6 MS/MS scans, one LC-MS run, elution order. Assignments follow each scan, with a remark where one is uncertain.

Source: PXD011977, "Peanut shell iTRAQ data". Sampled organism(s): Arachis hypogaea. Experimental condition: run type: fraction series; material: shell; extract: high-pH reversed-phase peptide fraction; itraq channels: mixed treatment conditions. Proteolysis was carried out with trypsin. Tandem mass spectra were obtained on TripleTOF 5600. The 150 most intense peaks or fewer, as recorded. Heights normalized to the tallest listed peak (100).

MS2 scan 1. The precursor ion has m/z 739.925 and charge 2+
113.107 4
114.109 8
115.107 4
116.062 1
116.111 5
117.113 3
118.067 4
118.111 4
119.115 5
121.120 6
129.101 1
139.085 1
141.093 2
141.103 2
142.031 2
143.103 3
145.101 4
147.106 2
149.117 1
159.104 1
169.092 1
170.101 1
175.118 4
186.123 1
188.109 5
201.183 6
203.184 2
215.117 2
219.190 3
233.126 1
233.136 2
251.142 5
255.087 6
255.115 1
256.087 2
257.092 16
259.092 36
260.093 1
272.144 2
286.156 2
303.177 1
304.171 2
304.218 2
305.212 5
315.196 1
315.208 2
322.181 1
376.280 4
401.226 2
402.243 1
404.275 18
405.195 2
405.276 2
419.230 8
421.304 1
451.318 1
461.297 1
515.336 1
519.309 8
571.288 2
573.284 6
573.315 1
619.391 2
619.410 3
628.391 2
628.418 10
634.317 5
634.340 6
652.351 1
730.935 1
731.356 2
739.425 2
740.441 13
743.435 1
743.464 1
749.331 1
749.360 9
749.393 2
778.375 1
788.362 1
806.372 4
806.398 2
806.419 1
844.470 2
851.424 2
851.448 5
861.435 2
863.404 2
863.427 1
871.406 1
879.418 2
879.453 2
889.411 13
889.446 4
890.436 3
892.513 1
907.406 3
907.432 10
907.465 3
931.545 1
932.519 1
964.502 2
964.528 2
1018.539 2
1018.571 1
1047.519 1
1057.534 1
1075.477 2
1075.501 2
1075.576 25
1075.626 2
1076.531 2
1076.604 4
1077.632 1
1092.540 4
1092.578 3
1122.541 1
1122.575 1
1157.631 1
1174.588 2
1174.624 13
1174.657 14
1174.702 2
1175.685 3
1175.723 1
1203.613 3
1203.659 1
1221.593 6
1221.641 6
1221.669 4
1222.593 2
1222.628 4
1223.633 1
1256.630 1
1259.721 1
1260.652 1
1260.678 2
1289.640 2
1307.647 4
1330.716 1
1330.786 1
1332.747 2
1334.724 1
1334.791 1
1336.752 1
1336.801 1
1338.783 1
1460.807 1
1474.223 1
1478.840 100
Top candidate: [iTRAQ8plex]-VGSSTDLIVQR, probability 90%
Labelled peaks:
1478.840: p
1075.576: y10
404.275: b1
628.418: y5
114.109: reporter
121.120: reporter
116.111: reporter
305.212: tag ion
851.448: b6
119.115: reporter
115.107: reporter
175.118: y1
113.107: reporter
118.111: reporter
376.280: a1
117.113: reporter
286.156: y2-NH3
1018.539: y9
405.276: b1 M+1
964.528: b7
743.435: y6
515.336: y4
402.243: y3
461.297: b2
303.177: y2

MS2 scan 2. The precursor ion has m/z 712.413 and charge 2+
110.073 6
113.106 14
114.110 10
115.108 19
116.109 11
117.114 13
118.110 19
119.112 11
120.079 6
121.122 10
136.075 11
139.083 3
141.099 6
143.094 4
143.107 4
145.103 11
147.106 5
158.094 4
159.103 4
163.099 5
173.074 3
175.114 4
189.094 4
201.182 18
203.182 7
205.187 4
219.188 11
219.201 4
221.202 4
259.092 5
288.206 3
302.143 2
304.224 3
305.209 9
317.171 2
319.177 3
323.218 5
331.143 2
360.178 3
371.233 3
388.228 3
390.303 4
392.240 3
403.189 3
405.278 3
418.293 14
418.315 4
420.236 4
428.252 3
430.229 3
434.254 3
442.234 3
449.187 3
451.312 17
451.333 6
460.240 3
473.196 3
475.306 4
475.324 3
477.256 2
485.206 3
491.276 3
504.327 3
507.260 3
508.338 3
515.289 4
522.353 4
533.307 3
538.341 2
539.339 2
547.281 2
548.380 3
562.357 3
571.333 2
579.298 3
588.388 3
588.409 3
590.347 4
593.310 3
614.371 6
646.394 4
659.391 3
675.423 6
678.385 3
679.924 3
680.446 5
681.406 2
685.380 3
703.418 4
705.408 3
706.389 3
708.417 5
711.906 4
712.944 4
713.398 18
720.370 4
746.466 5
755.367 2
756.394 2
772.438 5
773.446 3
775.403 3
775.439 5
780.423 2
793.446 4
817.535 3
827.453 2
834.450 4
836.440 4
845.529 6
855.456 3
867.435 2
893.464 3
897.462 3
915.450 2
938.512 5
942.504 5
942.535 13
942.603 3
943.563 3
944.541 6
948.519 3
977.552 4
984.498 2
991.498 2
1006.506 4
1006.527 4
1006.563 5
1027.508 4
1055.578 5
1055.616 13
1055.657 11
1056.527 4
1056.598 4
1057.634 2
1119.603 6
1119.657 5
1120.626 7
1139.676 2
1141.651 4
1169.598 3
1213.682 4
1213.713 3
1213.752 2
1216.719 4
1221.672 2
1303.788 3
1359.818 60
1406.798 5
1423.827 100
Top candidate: [iTRAQ8plex]-LGLSAVIM[Oxidation]GSR, probability 90%
Labelled peaks:
118.110: reporter
115.108: reporter
113.106: reporter
418.293: b1
117.114: reporter
942.535: y10-CH4SO
116.109: reporter
119.112: reporter
121.122: reporter
114.110: reporter
305.209: tag ion
675.423: b4
845.529: b6
746.466: b5
158.094: y1-NH3
475.306: b2
703.418: p-H2O^2
515.289: y5-CH4SO
390.303: a1
1006.527: y10
836.440: y8
175.114: y1
579.298: y5
319.177: y3
817.535: a6
588.388: b3
302.143: y3-NH3

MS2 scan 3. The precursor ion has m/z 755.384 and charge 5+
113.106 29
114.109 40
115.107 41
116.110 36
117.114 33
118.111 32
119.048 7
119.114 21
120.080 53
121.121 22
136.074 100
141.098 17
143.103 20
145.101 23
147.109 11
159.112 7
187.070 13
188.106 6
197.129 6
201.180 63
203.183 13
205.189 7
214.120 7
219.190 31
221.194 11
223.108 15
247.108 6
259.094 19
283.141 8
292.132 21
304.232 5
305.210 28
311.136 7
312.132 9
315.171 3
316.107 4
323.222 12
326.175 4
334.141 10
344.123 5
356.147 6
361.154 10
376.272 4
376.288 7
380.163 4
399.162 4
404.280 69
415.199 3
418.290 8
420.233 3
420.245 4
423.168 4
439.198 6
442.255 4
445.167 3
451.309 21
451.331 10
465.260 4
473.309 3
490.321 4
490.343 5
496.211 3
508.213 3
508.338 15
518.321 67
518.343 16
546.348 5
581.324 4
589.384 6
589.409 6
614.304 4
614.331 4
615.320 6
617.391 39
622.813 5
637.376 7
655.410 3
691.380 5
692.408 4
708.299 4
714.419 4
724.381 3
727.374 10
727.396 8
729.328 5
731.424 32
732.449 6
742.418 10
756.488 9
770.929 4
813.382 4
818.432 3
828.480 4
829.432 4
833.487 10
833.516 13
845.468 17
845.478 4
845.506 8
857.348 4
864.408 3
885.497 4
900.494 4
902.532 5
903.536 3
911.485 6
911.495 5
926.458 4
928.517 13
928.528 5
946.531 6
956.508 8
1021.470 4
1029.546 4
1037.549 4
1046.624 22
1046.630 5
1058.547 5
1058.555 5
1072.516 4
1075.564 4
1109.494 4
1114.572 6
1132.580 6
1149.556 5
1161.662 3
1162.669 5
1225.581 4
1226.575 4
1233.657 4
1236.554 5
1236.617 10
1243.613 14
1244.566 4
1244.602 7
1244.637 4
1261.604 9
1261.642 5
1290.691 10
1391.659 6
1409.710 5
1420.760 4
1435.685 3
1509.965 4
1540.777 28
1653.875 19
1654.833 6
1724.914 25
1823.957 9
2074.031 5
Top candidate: [iTRAQ8plex]-VNVNNTEGEFYQYSVALSYEDGRPVEGK[iTRAQ8plex], probability 99%
Labelled peaks:
136.074: imm. Y
404.280: b1
518.321: b2
115.107: reporter
114.109: reporter
617.391: b3
116.110: reporter
117.114: reporter
118.111: reporter
731.424: b4
113.106: reporter
305.210: tag ion
1540.777: y11
1724.914: y13
1046.624: y7
121.121: reporter
451.309: y1
119.114: reporter
1653.875: y12
845.468: b5
508.338: y2
1243.613: b9-H2O
187.070: int(EG)
928.517: b6-H2O
833.516: y5
334.141: int(GEF)
727.374: y10^2
1290.691: y9
1823.957: y14
283.141: int(FY-CO)
376.288: a1
1244.602: b9-NH3
637.376: y3
311.136: int(FY)
589.409: a3
1114.572: b8-H2O
197.129: int(PV)
1132.580: b8
439.198: int(FYQ)
946.531: b6
1391.659: b10-NH3
2074.031: y16
1058.547: b7-NH3
1261.642: b9
1037.549: y16^2
1075.564: b7
714.419: b4-NH3
490.321: a2
581.324: y8^2
818.432: y12-H2O^2
1161.662: y8

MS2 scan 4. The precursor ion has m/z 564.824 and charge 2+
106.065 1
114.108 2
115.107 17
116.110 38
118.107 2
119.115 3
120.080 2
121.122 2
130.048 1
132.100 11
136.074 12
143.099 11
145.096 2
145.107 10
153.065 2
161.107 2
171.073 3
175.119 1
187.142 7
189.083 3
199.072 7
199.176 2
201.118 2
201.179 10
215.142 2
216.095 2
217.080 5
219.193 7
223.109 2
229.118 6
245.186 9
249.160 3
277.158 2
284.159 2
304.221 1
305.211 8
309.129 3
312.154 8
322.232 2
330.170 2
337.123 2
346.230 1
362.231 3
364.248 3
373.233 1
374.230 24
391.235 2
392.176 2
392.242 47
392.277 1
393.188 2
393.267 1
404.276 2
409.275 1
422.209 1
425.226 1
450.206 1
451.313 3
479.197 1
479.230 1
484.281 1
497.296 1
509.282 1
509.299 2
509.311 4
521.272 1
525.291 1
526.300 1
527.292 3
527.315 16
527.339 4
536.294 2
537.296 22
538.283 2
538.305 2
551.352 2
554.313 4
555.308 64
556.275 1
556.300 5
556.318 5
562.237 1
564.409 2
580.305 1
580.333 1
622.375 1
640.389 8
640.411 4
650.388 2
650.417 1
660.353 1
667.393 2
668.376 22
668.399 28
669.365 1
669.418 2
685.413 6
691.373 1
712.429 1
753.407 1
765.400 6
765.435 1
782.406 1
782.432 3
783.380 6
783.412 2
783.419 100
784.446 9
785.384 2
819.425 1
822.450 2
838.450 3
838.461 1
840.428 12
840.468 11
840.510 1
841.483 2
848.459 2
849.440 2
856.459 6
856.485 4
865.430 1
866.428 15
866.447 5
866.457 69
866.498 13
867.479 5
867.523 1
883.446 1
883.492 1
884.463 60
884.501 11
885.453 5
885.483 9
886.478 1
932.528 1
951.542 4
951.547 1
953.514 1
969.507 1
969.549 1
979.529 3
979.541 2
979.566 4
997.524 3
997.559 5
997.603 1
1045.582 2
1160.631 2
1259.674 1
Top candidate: [iTRAQ8plex]-SYLDTII, probability 99%
Labelled peaks:
783.419: b4
866.457: b5-H2O
555.308: b2
884.463: b5
392.242: b1
116.110: reporter
668.399: b3
537.296: b2-H2O
115.107: reporter
527.315: a2
136.074: imm. Y
132.100: y1
245.186: y2
305.211: tag ion
640.389: a3
199.072: int(DT-H2O)
229.118: int(LD)
765.400: b4-H2O
997.559: b6
556.318: p-NH3^2
217.080: int(DT)
119.115: reporter
364.248: a1
114.108: reporter
650.388: b3-H2O
979.541: b6-H2O
118.107: reporter
121.122: reporter
346.230: y3

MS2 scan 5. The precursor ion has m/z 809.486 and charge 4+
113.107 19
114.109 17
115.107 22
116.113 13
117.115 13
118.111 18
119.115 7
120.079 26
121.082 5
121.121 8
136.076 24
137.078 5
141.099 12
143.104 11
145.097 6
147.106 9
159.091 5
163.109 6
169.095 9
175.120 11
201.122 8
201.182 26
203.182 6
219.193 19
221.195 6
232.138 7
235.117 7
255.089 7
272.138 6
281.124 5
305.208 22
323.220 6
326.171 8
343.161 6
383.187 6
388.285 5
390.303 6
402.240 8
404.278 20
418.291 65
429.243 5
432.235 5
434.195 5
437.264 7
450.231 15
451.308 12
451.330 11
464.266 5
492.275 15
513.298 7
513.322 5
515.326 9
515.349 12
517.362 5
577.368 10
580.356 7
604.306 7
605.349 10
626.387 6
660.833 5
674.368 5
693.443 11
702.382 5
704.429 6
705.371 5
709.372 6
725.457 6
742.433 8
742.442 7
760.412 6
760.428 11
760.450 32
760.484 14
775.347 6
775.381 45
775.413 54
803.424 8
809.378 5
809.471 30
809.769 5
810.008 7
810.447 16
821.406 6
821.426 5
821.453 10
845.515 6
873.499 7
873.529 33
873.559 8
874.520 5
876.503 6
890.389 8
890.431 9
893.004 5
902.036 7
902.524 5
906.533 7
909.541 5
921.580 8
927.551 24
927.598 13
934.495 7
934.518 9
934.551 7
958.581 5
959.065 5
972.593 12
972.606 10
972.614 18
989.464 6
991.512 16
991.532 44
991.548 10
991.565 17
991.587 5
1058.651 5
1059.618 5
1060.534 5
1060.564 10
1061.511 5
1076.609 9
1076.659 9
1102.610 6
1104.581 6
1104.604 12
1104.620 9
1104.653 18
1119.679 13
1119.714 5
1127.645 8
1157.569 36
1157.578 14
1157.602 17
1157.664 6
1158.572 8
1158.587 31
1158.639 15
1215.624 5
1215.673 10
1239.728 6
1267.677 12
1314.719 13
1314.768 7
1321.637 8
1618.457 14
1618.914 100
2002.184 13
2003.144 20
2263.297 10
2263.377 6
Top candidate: [iTRAQ8plex]-LPTSGIVFLSLNDLTK[iTRAQ8plex]PHLEK[iTRAQ8plex], probability 50% or [iTRAQ8plex]-LPTSGIVFISLNDLTK[iTRAQ8plex]PHLEK[iTRAQ8plex], probability 50%
The sequence fits with Ile and with Leu.
Labelled peaks for the first candidate:
418.291: b1
873.529: b6
760.450: b5
927.551: y5
115.107: reporter
2003.144: y12
113.107: reporter
118.111: reporter
114.109: reporter
116.113: reporter
1119.679: b8
117.115: reporter
451.308: y1
515.349: b2
693.443: y3
972.606: b7
2263.297: y14
121.121: reporter
580.356: y2
119.115: reporter
902.036: y10^2
742.442: b5-H2O
390.303: a1
958.581: y11^2
909.541: y5-H2O

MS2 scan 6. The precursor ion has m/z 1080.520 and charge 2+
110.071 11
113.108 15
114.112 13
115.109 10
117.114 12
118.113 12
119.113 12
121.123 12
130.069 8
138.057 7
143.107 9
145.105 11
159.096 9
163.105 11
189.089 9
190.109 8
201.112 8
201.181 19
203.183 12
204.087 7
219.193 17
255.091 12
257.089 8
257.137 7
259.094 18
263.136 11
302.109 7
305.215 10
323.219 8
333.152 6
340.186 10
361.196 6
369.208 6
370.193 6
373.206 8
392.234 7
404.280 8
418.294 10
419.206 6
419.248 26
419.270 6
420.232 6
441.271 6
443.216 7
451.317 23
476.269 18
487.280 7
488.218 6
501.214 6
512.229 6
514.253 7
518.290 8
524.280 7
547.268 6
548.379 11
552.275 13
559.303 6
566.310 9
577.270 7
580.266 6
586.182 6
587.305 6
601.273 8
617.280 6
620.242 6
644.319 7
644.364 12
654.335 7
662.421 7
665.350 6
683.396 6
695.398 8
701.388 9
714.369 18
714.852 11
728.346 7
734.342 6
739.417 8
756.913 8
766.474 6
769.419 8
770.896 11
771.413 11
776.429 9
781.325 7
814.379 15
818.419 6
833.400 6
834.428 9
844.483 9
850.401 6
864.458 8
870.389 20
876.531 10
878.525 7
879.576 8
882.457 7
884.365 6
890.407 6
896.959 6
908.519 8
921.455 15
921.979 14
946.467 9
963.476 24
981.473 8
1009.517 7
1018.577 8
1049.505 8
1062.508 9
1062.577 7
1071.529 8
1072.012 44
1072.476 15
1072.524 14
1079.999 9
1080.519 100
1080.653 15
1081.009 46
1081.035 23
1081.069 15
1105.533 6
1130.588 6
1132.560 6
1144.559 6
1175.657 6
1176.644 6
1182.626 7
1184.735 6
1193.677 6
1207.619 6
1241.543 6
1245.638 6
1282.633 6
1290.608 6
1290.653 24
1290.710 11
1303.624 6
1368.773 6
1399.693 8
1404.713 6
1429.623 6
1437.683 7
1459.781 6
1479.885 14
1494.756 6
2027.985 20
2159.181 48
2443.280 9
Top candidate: [iTRAQ8plex]-NGPAGFDVIDHLWDGEN, probability 99%
Labelled peaks:
1080.519: p^2
1072.012: p-NH3^2
419.248: b1
1290.653: b10
963.476: b7
2027.985: b16
870.389: y7
476.269: b2
714.369: b11^2
113.108: reporter
921.455: b14^2
114.112: reporter
644.364: b4
119.113: reporter
121.123: reporter
117.114: reporter
118.113: reporter
770.896: b12^2
110.071: imm. H
115.109: reporter
946.467: b7-NH3
701.388: b5
1071.529: p-H2O^2